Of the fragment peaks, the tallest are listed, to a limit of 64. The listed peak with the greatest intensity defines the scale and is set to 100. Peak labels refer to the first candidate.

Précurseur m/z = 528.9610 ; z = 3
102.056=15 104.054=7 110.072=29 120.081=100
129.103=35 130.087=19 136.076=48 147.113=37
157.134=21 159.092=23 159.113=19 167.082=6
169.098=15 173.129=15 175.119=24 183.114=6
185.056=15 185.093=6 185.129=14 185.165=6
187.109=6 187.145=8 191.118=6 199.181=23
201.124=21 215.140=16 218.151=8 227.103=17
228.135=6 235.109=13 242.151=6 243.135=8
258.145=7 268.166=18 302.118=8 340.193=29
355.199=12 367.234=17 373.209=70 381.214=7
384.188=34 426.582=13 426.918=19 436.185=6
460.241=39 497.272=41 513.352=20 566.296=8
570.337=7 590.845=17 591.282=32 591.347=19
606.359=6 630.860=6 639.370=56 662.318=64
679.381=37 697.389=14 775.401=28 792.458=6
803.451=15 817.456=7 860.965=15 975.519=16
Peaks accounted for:
- y_1 +K, 147.11
- y_3 +PE, 373.21
- y_3++, 187.11
- y_4 +S, 460.24
- y_5 +M, 591.28
- y_6 +A, 662.32
- y_7 +L, 775.40
- y_9 +SL, 975.52
- b_2 +PS, 185.09
- b_4 +AQ, 384.19
- b_5 +L, 497.27
- b_7 +LS, 697.39
- y_1-H2O, 129.10
- y_1-NH3, 130.09
- y_2-H2O, 258.15
- y_3-H2O, 355.20
- b_2-H2O, 167.08
- b_7-H2O, 679.38
- b_8-H2O, 792.46
- a_3, 228.14
- imm E, 102.06
- imm M, 104.05
Shortlist:
* PSAQLLSLLAMSPEK, very strong, 99%
Calculated mass: 1583.8593 Da | Intensity explained: 42% | Bond coverage: 11 of 14 | Species: Homo sapiens | Neutral mass: 1583.861 Da

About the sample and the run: The analysed material came from Homo sapiens. The sample: material: kidney tissue; method: LC-MS/MS, Q Exactive HF. The digesting enzyme was trypsin. Ion dissociation was performed by HCD.